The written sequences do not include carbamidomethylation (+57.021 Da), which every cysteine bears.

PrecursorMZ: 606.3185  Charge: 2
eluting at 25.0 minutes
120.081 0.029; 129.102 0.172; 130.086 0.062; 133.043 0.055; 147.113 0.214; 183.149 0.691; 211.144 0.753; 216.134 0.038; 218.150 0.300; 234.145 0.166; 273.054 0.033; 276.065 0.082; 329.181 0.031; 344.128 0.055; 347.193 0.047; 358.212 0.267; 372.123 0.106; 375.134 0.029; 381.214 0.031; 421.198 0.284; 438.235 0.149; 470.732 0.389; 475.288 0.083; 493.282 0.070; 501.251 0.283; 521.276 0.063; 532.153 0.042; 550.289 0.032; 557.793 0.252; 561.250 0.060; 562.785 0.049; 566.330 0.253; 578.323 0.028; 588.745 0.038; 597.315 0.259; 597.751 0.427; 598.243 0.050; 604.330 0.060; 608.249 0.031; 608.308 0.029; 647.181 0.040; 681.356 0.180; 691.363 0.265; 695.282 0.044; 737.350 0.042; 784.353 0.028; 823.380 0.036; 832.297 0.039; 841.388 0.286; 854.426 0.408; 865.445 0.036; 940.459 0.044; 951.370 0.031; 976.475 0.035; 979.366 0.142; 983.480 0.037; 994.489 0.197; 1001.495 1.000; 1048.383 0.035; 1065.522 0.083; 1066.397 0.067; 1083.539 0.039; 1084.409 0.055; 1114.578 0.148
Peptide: PLFYSEKEAK
Confidence in the match: high, 99%
PTMs: none
Elemental formula: C57H86N12O17
Precursor mass error: -0.8 ppm
Share of listed intensity explained: 63%
Neutral mass: 1210.622 Da
Stretches of unproven order: none
Identified fragments: {"immonium F": 120.081, "y1-H2O": 129.102, "y1-NH3": 130.086, "y1": 147.113, "a2": 183.149, "b2": 211.144, "y2": 218.150, "y3-H2O": 329.181, "y3": 347.193, "b3": 358.212, "y4": 475.288, "a4": 493.282, "y8(2+)": 501.251, "b4": 521.276, "y9(2+)": 557.793, "precursor-H2O(2+)": 597.315, "y5": 604.330, "b5": 608.308, "y6": 691.363, "b6": 737.350, "y7": 854.426, "b7": 865.445, "b8-H2O": 976.475, "y8-H2O": 983.480, "b8": 994.489, "y8": 1001.495, "b9": 1065.522, "y9": 1114.578}

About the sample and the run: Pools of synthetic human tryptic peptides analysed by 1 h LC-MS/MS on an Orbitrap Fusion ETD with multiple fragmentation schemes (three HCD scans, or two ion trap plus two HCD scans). Conditions of this sample: run type: standard. The spectra were recorded with HCD fragmentation. Source: synthetic peptides.